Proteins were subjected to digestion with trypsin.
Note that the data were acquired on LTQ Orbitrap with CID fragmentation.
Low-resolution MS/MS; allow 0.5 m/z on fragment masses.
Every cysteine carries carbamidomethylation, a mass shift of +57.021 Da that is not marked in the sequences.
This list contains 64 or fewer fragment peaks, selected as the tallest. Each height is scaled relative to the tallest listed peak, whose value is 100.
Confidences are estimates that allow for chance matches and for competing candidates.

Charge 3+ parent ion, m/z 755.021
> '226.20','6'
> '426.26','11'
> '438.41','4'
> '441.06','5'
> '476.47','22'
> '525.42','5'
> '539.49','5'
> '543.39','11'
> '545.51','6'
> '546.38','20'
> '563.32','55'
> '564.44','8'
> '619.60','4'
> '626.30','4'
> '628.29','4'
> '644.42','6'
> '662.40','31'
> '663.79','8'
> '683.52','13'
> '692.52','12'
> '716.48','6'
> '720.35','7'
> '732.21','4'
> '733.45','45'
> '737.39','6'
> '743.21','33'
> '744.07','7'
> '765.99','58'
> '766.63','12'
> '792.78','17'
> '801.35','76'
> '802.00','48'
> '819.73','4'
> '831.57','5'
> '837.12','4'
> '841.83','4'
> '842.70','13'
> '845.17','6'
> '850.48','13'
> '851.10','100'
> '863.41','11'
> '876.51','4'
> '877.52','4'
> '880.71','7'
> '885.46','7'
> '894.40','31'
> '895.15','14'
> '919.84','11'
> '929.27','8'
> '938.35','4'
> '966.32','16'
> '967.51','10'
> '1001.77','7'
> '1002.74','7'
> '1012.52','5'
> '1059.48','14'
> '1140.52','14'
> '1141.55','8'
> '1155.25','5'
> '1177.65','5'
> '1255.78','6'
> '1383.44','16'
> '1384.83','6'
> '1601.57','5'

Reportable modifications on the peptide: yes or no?
Yes, it carries cyclisation to pyroglutamate on the N-terminus.

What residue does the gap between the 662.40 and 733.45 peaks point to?
The interval measures 71.05 and matches alanine (A), residue mass 71.04.

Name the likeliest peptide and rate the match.
* [Gln->pyro-Glu]-QWQLSRDDQDQFAVSSQNK (confidence 0.99)

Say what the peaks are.
- 426.26: b_3+
- 476.47: y_4+
- 546.38: y_5-NH3+
- 563.32: y_5+
- 564.44: y_5+ 13C
- 628.29: b_10++
- 644.42: y_6-H2O+
- 662.40: y_6+
- 683.52: b_11-H2O++
- 692.52: b_11++
- 716.48: y_7-NH3+
- 733.45: y_7+
- 765.99: b_12++
- 792.78: b_13-H2O++ or b_13-NH3++
- 801.35: b_13++
- 851.10: b_14++
- 885.46: b_15-H2O++
- 894.40: b_15++
- 919.84: y_16++
- 1012.52: b_8+
- 1140.52: b_9+
- 1141.55: b_9+ 13C

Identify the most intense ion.
m/z 851.10 represents b_14++, namely the first 14 residues (QWQLSRDDQDQFAV), charge 2+.

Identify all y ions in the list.
y4, y5, y6, y7 and y16.

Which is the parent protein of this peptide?
Beta-ketothiolase (GFL91_13545, A0A4R0BTZ6, Rhizobium leguminosarum), residues 168 to 186; the same sequence is also encoded elsewhere (other genes: 1).

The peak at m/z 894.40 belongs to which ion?
Peak m/z 894.40 -> b_15++: the first 15 residues (QWQLSRDDQDQFAVS), charge 2+.